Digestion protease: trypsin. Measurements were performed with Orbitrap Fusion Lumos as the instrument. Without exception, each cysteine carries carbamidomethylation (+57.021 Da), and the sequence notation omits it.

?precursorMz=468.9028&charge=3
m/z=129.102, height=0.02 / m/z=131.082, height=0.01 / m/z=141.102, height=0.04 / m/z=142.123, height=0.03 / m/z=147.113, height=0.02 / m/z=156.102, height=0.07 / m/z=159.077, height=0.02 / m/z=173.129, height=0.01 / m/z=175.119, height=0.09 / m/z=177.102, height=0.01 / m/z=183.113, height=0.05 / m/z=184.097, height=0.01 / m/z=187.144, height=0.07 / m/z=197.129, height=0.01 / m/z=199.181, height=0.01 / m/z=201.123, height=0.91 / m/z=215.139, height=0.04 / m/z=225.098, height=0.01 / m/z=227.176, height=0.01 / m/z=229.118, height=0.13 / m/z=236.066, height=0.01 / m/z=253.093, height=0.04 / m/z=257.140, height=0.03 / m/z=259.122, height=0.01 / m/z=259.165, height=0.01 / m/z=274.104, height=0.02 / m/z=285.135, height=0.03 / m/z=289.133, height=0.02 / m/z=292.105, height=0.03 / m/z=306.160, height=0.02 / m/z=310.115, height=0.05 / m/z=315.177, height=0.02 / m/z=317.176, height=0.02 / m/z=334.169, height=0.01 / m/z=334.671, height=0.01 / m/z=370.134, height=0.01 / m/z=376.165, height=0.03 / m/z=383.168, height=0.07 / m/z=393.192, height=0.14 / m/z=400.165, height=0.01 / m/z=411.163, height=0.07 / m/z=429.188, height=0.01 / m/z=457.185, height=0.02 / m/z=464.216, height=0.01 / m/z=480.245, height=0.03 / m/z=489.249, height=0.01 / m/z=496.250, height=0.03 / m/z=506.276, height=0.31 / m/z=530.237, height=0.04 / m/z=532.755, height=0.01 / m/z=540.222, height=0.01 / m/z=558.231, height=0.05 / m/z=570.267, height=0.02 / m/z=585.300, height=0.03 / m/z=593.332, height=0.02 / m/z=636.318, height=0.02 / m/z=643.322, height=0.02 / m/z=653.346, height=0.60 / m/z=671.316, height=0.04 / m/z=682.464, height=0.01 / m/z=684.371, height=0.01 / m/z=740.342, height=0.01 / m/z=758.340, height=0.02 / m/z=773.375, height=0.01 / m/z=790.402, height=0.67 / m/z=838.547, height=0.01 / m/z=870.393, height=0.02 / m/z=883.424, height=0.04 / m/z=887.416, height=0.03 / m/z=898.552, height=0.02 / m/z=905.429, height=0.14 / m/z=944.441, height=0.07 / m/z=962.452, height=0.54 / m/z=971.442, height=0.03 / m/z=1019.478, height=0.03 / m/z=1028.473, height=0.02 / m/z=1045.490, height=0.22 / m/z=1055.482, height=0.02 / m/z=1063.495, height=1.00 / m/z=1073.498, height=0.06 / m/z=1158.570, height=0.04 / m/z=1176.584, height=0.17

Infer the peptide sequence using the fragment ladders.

The neutral mass calculated from the precursor m/z 468.9028 and charge 3+ is 1403.687 Da.

y ions, from the C-terminus, starting at water plus a proton (19.018):
y1 175.119: +156.101 = R
y2 306.160: +131.041 = M
y3 393.192: +87.032 = S
y4 506.276: +113.084 = L/I
y5 653.346: +147.070 = F
y6 790.402: +137.056 = H
y7 905.429: +115.027 = D
y8 962.452: +57.023 = G
y9 1063.495: +101.043 = T
y10 1176.584: +113.089 = L/I
What is left from the last y ion to MH+: 228.11 = a gap consistent with D + L/I, or E + V, or M + P

Together the steps give [gap 228.11]LTGDHFLSMR, with each open stretch written as its mass. L stands for leucine or isoleucine, which have the same mass.

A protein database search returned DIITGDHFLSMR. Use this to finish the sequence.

The gap of 228.11 is DI, calculated 228.111.
Its calculated mass is 1403.687 Da, and the precursor gives 1403.687.

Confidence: very strong
Fragment assignments: 175.119 [y1], 306.160 [y2], 393.192 [y3], 506.276 [y4], 653.346 [y5], 790.402 [y6], 905.429 [y7], 962.452 [y8], 1063.495 [y9], 1176.584 [y10], 229.118 [b2], 289.133 [y2-NH3], 376.165 [y3-NH3], 489.249 [y4-NH3], 636.318 [y5-NH3], 773.375 [y6-NH3], 887.416 [y7-H2O], 944.441 [y8-H2O], 1045.490 [y9-H2O], 1158.570 [y10-H2O], 201.123 [a2], 131.082 [internal-TG-CO], 159.077 [internal-TG], 187.144 [internal-IT-CO], 197.129 [internal-IT-H2O], 199.181 [internal-II-CO], 215.139 [internal-IT], 225.098 [internal-DH-CO], 227.176 [internal-II], 253.093 [internal-DH], 257.140 [internal-HF-CO], 274.104 [internal-TGD], 285.135 [internal-HF], 310.115 [internal-GDH], 400.165 [internal-DHF], 411.163 [internal-TGDH], 457.185 [internal-GDHF]